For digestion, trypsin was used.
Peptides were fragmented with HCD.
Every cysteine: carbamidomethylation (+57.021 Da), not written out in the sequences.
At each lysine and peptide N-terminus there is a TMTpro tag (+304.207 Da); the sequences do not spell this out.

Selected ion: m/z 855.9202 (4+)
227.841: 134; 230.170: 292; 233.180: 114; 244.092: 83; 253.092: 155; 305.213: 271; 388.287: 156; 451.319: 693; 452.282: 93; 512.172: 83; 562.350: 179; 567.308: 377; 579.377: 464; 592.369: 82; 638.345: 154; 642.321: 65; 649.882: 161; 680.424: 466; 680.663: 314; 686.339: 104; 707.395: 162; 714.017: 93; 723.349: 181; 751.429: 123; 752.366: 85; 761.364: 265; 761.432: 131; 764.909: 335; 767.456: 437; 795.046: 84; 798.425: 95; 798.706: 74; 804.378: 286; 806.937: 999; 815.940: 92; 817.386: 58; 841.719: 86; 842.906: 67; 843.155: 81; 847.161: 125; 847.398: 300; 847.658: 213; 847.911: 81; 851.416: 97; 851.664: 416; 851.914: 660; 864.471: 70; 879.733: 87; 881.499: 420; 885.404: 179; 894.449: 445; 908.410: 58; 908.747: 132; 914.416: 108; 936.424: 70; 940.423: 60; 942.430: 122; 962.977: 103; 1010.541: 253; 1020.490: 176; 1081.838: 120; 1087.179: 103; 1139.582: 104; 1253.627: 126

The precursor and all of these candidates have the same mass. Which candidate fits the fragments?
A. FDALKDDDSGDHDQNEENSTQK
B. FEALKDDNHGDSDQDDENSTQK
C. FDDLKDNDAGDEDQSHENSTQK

Option A: FDALKDDDSGDHDQNEENSTQK. Counting the matched b and y ions gives 28 for A, 12 for B and 12 for C.

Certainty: 99%
Identified fragments: y1 +K 451.319; y2 +Q 579.377; y3 +T 680.424; y4 +S 767.456; y5 +N 881.499; y6 +E 1010.541; y7 +E 1139.582; y8 +N 1253.627; y11^2+ +HDQ 817.386; b1 +F 452.282; b2 +D 567.308; b3 +A 638.345; b4 +L 751.429; b5^2+ +K 592.369; b6^2+ +D 649.882; b7^2+ +D 707.395; b8^2+ +D 764.909; b11^2+ +SGD 894.449; b12^2+ +H 962.977; b12^3+ 642.321; b13^2+ +D 1020.490; b13^3+ 680.663; b14^3+ +Q 723.349; b15^3+ +N 761.364; b16^3+ +E 804.378; b17^3+ +E 847.398; b18^3+ +N 885.404; b19^3+ +S 914.416; y2-NH3 562.350; y5-NH3 864.471; precursor-H2O^4+ 851.416; precursor-NH3^4+ 851.664; internal-DQ 244.092; internal-DH 253.092; tag ion 305.213; precursor-NH3^4+ iso1 851.914